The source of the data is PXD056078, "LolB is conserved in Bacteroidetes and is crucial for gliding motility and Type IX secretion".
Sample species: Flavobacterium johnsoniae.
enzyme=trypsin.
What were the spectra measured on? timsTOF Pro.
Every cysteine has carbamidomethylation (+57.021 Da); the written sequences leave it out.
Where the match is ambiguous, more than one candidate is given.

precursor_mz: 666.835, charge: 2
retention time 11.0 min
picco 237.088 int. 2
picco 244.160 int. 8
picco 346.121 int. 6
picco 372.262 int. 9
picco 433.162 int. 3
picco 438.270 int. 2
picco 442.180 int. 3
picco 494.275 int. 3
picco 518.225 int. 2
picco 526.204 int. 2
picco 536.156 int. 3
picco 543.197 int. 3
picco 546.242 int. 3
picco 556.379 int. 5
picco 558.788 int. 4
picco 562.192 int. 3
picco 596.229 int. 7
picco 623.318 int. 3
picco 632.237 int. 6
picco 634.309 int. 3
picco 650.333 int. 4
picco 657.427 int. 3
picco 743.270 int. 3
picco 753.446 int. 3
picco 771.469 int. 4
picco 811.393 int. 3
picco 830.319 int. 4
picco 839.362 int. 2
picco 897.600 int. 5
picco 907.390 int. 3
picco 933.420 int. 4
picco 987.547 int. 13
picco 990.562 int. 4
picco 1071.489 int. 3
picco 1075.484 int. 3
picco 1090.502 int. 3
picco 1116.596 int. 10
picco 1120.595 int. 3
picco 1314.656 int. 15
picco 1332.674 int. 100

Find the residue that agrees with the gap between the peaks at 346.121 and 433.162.
That is a gap of 87.041, so it matches serine (S) (residue mass 87.032).

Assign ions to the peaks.
- 372.262: y3
- 556.379: y5
- 657.427: y6
- 771.469: y7
- 987.547: y9
- 494.275: y9 2+
- 1116.596: y10
- 558.788: y10 2+
- 623.318: y11 2+
- 346.121: b3
- 433.162: b4
- 562.192: b5
- 830.319: b8-H2O
- 1071.489: b10-H2O

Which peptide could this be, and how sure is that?
1. SEESENTALKPK: high

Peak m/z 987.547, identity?
The identity of the m/z 987.547 peak is y9: the last 9 residues (SENTALKPK), charge 1+.

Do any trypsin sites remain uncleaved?
The peptide contains none.